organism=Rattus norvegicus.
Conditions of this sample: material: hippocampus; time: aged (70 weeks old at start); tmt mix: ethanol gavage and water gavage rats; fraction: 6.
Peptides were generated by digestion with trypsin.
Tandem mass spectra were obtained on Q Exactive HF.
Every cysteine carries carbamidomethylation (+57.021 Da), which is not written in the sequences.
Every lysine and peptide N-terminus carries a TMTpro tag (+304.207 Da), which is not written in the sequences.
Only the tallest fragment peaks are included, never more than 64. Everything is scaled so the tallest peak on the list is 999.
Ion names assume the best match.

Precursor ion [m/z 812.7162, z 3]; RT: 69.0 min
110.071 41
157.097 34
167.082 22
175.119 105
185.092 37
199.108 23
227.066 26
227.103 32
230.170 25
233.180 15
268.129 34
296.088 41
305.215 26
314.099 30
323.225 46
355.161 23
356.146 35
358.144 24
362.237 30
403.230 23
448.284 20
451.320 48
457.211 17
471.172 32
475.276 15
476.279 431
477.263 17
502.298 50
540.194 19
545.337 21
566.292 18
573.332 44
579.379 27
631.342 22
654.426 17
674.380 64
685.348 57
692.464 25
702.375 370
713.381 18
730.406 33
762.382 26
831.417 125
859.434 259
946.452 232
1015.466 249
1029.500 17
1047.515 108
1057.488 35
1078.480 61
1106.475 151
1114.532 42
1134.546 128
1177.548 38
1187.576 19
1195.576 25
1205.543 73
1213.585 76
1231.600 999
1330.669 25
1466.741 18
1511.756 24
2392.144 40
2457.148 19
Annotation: 1231.60 is y11 | 476.28 is b2 | 702.38 is b4 | 859.43 is y7 | 946.45 is b6 | 1106.48 is b7 | 1134.55 is y10 | 831.42 is b5 | 1047.52 is y9 | 175.12 is y1 | 1213.59 is y11-H2O | 1205.54 is b8 | 674.38 is a4 | 1078.48 is a7 | 685.35 is b4-NH3 | 502.30 is y4 | 573.33 is b3 | 1177.55 is a8 | 185.09 is int(PS) | 356.15 is int(PEE) | 157.10 is int(PS-CO) | 471.17 is int(PEED) | 227.10 is int(PE) | 362.24 is b1 | 762.38 is y6 | 305.22 is whole tag | 1330.67 is y12 | 358.14 is int(PME) | 403.23 is y3 | 199.11 is int(PE-CO) | 167.08 is int(PS-H2O) | 631.34 is y5 | 545.34 is a3 | 448.28 is a2 | 457.21 is int(PMEV) | 1029.50 is y9-H2O
Candidate sequences:
  GNPEEDCVPSTSPMEVLDR [very strong]
Elemental formula: C94[13C]7H163N25[15N]2O38S2
Intensity explained: 80%
Cleavages seen: 16 of 18
Source protein: Hamartin (Tsc1, Q9Z136)
Residues: 633-651
Protein's organism: Rattus norvegicus
Observed mass: 2435.127 Da
Order not shown by the fragments: T11-S12, L17-D18